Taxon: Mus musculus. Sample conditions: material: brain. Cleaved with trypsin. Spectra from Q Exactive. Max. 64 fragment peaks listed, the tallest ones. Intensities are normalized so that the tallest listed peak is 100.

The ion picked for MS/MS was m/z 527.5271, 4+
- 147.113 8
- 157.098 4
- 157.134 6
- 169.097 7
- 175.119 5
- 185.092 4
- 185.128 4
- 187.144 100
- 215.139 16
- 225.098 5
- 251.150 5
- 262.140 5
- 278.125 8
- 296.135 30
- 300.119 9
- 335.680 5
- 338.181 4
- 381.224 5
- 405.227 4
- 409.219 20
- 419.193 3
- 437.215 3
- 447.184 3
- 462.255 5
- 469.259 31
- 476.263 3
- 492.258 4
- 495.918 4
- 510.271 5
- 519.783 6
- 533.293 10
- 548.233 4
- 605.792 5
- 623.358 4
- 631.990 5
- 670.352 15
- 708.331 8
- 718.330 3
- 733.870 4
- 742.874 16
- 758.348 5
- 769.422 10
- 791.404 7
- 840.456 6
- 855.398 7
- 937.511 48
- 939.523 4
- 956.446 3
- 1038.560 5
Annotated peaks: 147.11 -> y1, 262.14 -> y2, 462.26 -> y4, 533.29 -> y5, 670.35 -> y6, 335.68 -> y6++, 769.42 -> y7, 840.46 -> y8, 937.51 -> y9, 469.26 -> y9++, 1038.56 -> y10, 519.78 -> y10++, 742.87 -> y14++, 215.14 -> b2, 510.27 -> b5, 623.36 -> b6, 733.87 -> y14-H2O++, 492.26 -> b5-H2O, 187.14 -> a2, 157.10 -> internal PS-CO, 157.13 -> internal LA-CO, 169.10 -> internal PA, 185.09 -> internal PS, 185.13 -> internal LA, 225.10 -> internal SH, 251.15 -> internal HL, 278.13 -> internal ASH-H2O, 296.14 -> internal ASH, 300.12 -> internal PSD, 338.18 -> internal SHL, 405.23 -> internal PAVH, 409.22 -> internal LASH, 476.26 -> internal PAVHA, 548.23 -> internal PSDFT
Candidate: TLASHLPSDFTPAVHASLDK
Estimated confidence: high
Formula: C94H147N25O30
Calculated mass: 2106.0746 Da
Error: +2.2 ppm
From protein: Hemoglobin subunit alpha (HBA, P01966)
Position in protein: 109-128
Protein's organism: Bos taurus
Neutral mass: 2106.079 Da
Residues the ladder does not order: T1-L2, A3-H5, P7-F10, S17-L18